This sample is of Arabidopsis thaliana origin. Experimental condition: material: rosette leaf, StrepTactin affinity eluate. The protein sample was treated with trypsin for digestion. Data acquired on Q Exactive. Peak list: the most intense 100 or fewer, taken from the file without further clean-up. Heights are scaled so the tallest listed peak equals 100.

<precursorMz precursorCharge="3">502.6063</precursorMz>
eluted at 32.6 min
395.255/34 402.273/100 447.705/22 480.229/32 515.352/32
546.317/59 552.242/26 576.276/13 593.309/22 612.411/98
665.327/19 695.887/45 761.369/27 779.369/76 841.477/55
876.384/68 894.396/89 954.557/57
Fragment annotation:
402.273 → y4
447.705 → b8++
515.352 → y5
546.317 → y10++
552.242 → b5
612.411 → y6
665.327 → b6
695.887 → y13++
761.369 → b7-H2O
779.369 → b7
841.477 → y8
876.384 → b8-H2O
894.396 → b8
954.557 → y9
Proposed sequence: N[Deamidated]GEIHLNDPLAIAK
Est. probability: 0.98
Modifications: deamidation on N1 | Chemical formula: C66H108N18O22 | Intensity explained: 88% | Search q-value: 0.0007